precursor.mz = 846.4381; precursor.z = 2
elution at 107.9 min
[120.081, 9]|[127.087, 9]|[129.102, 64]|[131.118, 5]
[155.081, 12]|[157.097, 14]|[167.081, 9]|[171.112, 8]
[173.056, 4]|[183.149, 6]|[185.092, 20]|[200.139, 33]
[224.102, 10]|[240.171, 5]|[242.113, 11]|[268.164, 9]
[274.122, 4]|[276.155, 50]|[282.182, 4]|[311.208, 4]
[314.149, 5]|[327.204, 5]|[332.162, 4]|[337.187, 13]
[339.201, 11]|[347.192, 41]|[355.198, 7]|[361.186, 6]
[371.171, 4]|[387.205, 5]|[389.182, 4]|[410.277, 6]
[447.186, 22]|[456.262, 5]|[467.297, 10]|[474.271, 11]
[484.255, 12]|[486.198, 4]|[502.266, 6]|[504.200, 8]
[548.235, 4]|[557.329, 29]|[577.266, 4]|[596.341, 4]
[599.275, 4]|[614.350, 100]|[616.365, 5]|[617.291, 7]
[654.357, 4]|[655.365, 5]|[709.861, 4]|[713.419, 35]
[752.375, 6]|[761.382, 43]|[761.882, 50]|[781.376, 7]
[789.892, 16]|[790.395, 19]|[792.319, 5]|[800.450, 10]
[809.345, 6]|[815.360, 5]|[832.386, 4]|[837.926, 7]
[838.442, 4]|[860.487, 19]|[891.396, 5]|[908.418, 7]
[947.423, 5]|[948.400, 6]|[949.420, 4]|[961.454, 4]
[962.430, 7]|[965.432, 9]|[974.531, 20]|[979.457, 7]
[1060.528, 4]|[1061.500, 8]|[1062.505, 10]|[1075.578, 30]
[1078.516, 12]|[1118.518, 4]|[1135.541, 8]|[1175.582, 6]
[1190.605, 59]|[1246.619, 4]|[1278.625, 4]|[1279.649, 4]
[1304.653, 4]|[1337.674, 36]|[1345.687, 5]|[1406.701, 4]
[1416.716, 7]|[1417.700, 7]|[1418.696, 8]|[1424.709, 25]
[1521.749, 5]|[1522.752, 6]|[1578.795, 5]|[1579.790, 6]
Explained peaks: 120.081 Imm-F, 127.087 int(GP-CO), 129.102 int(VG-CO), 155.081 int(GP), 157.097 int(VG), 167.081 int(PS-H2O), 171.112 b2, 185.092 int(PS), 200.139 int(AK), 224.102 int(GPS-H2O), 240.171 a3, 242.113 int(GPS), 268.164 b3, 276.155 y2, 282.182 int(PIA), 314.149 int(PSF-H2O), 327.204 a4, 332.162 int(PSF), 337.187 b4-H2O, 339.201 int(GPIA), 347.192 y3, 355.198 b4, 361.186 int(NFV), 389.182 int(GPSF), 410.277 int(PIAK), 447.186 int(PSFD), 474.271 a5, 484.255 b5-H2O, 502.266 b5, 548.235 int(PSFDT), 557.329 y5, 596.341 y6-H2O, 599.275 b6-H2O, 614.350 y6, 617.291 b6, 713.419 y7, 752.375 y14-H2O^2+, 761.382 y14^2+, 761.882 y14^2+ M+1, 781.376 y15-NH3^2+, 789.892 y15^2+, 790.395 y15^2+ M+1, 815.360 b8-NH3, 832.386 b8, 837.926 precursor-NH3^2+, 860.487 y8, 962.430 b9-NH3, 974.531 y9, 979.457 b9, 1061.500 b10-NH3, 1062.505 b10-NH3 M+1, 1075.578 y10, 1078.516 b10, 1118.518 b11-NH3, 1135.541 b11, 1190.605 y11, 1337.674 y12, 1345.687 b13, 1406.701 y13-H2O, 1416.716 b14, 1424.709 y13, 1521.749 y14, 1522.752 y14 M+1
Rank 1: LGPSFDTNFVGPIAKE
Chance of being right: 99%
Theoretical neutral mass: 1690.8566 Da
Precursor error: +3.0 ppm
Intensity explained: 84%
Backbone bonds with an ion: 13 of 15
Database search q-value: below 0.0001
Neutral mass: 1690.862 Da
Stretches of unproven order: P12-I13, K15-E16

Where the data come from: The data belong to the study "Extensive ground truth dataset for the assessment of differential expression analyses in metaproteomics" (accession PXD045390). Proteolysis was carried out with trypsin. Fragment spectra were generated by HCD and measured on Orbitrap Exploris 480.